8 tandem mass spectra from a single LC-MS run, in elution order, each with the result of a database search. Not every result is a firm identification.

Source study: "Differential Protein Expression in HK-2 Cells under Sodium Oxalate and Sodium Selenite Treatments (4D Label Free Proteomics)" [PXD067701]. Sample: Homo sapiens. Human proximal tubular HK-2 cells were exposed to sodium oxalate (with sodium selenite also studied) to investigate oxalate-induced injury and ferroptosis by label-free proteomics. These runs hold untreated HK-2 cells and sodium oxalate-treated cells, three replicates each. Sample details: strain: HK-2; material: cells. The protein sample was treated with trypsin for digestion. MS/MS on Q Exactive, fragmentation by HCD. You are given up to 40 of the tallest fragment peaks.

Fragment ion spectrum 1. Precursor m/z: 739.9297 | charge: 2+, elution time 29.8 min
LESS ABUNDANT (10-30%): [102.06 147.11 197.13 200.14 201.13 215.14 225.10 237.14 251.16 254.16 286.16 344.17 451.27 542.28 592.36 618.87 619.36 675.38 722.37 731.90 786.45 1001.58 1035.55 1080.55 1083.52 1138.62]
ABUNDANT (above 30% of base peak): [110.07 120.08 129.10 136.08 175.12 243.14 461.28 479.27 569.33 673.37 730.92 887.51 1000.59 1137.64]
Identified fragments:
887.51  y8
110.07  immonium H
1000.59  y9
569.33  y10 2+
673.37  y6
479.27  b4
175.12  y1
461.28  y4
730.92  parent-H2O 2+
1137.64  y10
243.14  b2
215.14  a2
786.45  y7
592.36  b5
618.87  y11 2+
451.27  a4
237.14  internal-VH
102.06  a1
Rank 1: EIVHLTLPDGTKR, 0.99

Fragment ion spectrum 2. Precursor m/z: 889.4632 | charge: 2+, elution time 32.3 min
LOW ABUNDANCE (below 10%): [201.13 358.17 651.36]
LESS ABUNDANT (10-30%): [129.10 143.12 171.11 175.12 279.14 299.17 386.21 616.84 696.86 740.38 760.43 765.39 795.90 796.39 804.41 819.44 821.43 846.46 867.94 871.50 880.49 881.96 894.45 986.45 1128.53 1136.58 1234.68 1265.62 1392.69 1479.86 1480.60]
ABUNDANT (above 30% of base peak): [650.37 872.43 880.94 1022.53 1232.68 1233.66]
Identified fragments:
1232.68  y10
880.94  parent-NH3 2+
650.37  y5
1022.53  y8
175.12  y1
894.45  y7
299.17  b3
795.90  y13-NH3 2+
804.41  y13 2+
740.38  y12 2+
386.21  b4
1392.69  y11
171.11  b2
696.86  y11 2+
765.39  y6
616.84  y10 2+
1128.53  b10
143.12  a2
Rank 1: GLQSC(cam)PIKEDSFLQR, 0.99

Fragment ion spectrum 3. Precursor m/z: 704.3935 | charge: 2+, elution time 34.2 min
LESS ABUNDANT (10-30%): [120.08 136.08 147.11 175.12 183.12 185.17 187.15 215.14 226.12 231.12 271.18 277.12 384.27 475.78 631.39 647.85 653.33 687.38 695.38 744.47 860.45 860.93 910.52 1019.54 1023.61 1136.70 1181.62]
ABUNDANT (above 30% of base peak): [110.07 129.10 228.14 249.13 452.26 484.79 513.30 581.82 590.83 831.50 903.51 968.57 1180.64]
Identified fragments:
590.83  y10 2+
831.50  y7
1180.64  y10
484.79  y8 2+
581.82  y10-H2O 2+
968.57  y8
110.07  immonium H
228.14  b2
647.85  y11 2+
175.12  y1
271.18  y2-NH3
744.47  y6
631.39  y5
215.14  internal-TL
187.15  internal-TL-CO
1019.54  b9
475.78  y8-H2O 2+
695.38  parent-H2O 2+
Rank 1: INPDHSIIETLR, 0.99

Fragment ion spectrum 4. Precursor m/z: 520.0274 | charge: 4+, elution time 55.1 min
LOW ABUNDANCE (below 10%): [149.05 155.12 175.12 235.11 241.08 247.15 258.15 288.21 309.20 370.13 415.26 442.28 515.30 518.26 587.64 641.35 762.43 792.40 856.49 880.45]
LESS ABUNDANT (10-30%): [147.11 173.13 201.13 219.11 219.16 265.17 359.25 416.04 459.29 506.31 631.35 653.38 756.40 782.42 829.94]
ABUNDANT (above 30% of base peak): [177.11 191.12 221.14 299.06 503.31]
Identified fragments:
191.12  a2
506.31  y9-H2O 2+
219.11  b2
829.94  y14 2+
147.11  y1
756.40  y13 2+
880.45  y15 2+
258.15  y2-NH3
415.26  y7 2+
641.35  y11 2+
Rank 1: AFVTFDDHDTVDKIVVQK, 0.70

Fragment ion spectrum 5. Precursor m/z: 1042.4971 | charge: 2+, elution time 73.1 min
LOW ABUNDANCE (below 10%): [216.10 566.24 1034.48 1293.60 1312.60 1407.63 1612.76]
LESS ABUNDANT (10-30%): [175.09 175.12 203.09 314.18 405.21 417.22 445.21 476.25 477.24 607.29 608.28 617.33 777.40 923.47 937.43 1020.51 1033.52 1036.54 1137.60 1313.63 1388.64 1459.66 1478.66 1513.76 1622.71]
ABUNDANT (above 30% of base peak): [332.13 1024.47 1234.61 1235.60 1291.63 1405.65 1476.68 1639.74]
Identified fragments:
1291.63  y12
1405.65  y13
332.13  b3
1476.68  y14
1234.61  y11
1024.47  y9
1639.74  y15
203.09  b2
607.29  y5
937.43  y8
445.21  b4
476.25  y4
777.40  y7
417.22  a4
405.21  y3
1459.66  b14-H2O
1388.64  y13-NH3
175.12  y1
608.28  b5
175.09  a2
Rank 1: MAEIYANGPISC(cam)GIMATER, 0.99

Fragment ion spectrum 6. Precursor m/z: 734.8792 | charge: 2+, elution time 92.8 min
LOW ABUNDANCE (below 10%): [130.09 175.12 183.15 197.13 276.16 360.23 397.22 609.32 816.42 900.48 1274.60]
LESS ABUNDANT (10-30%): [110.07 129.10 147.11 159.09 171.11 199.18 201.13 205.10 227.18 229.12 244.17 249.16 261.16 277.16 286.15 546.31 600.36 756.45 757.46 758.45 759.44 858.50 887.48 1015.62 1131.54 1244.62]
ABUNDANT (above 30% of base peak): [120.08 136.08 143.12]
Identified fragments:
120.08  immonium F
136.08  immonium Y
129.10  y1-H2O
858.50  y7
147.11  y1
759.44  y6
205.10  b2
130.09  y1-NH3
Rank 1: FGENYVQELLEK, 0.75

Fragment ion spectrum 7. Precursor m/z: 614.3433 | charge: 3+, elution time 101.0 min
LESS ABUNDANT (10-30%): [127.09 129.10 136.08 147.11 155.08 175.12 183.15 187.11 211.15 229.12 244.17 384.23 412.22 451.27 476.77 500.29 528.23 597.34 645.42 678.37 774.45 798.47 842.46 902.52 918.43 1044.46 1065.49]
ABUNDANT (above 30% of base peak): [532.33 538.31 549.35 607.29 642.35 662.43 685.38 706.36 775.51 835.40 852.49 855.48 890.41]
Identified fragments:
532.33  y4
855.48  y17-H2O 2+
175.12  y1
902.52  y8
500.29  y9 2+
842.46  b9
183.15  a2
645.42  y5
211.15  b2
Rank 1: LPPPPPGEGPGAELPLFR, 0.90

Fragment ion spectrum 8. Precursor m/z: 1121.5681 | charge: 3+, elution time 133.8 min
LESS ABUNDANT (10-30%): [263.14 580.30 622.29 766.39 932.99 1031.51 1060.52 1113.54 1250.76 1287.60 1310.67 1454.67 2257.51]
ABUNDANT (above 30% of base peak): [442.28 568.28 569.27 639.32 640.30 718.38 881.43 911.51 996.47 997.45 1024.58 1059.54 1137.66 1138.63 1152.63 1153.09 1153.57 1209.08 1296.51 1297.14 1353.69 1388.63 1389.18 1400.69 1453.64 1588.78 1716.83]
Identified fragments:
1297.14  y22 2+
568.28  b6-H2O
1024.58  y9
1153.09  y20 2+
442.28  y4
1389.18  y24 2+
1137.66  y10
640.30  b7-NH3
911.51  y8
1031.51  y18 2+
1250.76  y11
Rank 1: ETGANLAIC(cam)QWGFDDEAN(-nh3)HLLLQNNLPAVR, 0.30; or ETGANLAIC(cam)Q(-nh3)WGFDDEANHLLLQNNLPAVR, 0.05